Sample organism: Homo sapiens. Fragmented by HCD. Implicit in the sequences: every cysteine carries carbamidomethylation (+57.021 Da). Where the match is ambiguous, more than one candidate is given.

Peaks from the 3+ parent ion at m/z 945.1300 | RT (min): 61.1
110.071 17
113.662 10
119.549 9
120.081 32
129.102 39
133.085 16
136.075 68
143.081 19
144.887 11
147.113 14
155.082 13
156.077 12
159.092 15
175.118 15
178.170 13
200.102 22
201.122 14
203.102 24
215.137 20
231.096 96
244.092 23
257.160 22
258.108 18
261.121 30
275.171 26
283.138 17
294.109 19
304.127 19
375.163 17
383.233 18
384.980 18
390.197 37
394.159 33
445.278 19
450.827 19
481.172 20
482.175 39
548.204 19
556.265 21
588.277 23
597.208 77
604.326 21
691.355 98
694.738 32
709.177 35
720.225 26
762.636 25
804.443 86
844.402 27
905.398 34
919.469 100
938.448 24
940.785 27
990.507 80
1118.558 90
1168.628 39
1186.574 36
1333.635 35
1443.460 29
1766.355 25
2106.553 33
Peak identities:
147.11: y1
275.17: y2
390.20: y3
604.33: y5
691.36: y6
804.44: y7
919.47: y8
990.51: y9
1118.56: y11
129.10: y1-H2O
257.16: y2-H2O
200.10: int(GAA)
258.11: int(AAD)
394.16: int(TEY)
110.07: immonium H
120.08: immonium F
136.08: immonium Y
Peptide: (ac)-LRTEYFAQHEQGAAAGAADISTLDQK [0.90]
Modifications: acetylation on the N-terminus
Monoisotopic mass: 2832.3679 Da
Share of listed intensity explained: 42%
Bond coverage: 9 of 25
Source protein: HAUS augmin-like complex subunit 7 (HAUS7, Q99871)
Residues: 232-257
Organism: Homo sapiens
Neutral mass: 2832.368 Da
Order not fixed by the main ion series: L1-A15, G16-A17, T22-L23